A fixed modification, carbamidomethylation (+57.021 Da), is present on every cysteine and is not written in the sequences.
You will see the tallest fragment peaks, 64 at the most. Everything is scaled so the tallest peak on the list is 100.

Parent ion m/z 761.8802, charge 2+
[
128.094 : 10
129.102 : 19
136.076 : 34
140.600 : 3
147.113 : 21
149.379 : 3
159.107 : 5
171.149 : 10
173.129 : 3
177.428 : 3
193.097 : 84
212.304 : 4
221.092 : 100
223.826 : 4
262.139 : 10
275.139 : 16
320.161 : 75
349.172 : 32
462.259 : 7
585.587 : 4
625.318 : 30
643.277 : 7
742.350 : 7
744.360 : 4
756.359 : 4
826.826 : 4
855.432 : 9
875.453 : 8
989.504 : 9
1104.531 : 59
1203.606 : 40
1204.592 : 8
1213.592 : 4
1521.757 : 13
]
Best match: GYVVDNLHYISDK (confident)
Chemical formula: C69H103N17O22
Backbone bonds with an ion: 10 of 12
Neutral mass: 1521.746 Da
Stretches of unproven order: G1-Y2, L7-H8
Ions assigned:
- y1-H2O, 129.102
- Y immonium, 136.076
- y1, 147.113
- a2, 193.097
- b2, 221.092
- y2, 262.139
- b3, 320.161
- y3, 349.172
- y4, 462.259
- y5, 625.318
- b7-NH3, 744.360
- y7, 875.453
- y8, 989.504
- y9, 1104.531
- y10, 1203.606

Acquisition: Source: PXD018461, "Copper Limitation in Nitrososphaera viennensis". The biological source of the sample is Nitrososphaera viennensis EN76. The sample: strain: EN76; material: cells; treatment: copper limitation (TETA chelator); time: 13 days; extract: TRIzol protein extract. Proteins were digested with trypsin. The mass spectrometer was Q Exactive Plus. The software merged each recognised isotope cluster into one peak at charge 1.